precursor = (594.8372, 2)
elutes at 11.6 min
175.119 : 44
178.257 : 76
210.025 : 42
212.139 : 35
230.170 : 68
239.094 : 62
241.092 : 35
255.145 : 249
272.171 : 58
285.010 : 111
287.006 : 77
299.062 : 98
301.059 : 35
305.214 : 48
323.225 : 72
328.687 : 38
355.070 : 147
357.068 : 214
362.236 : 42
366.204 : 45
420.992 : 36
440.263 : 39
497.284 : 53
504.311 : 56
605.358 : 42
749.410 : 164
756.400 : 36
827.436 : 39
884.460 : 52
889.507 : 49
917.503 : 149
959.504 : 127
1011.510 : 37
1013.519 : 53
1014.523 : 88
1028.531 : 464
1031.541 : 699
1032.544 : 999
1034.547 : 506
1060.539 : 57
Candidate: (tmtpro)-GAATSGPAPR
Confidence in the match: 99%
Also possible: none found
PTMs: a TMTpro tag on the N-terminus | Elemental formula: C44[13C]7H86N14[15N]2O16 | Monoisotopic mass: 1187.6583 Da | Error: +1.3 ppm | Intensity explained: 20% | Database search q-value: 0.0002 | Source protein: N-acylneuraminate cytidylyltransferase (Cmas, A0A0R4J0B4) | Residues: 7-16 | Neutral mass: 1187.660 Da
Assignments: 255.145: y2-NH3, 749.410: b6, 917.503: b8, 272.171: y2, 504.311: b3, 497.284: y5, 889.507: a8, 305.214: whole tag, 175.119: y1, 605.358: b4, 362.236: b1, 827.436: y9, 440.263: y4, 756.400: y8

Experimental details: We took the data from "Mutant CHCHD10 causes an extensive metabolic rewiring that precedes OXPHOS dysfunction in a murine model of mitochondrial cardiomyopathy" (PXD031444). The sample material stems from Mus musculus. Recorded for this sample: material: heart. Peptides were generated by digestion with trypsin. Instrument = Orbitrap Fusion Lumos; fragmentation = HCD.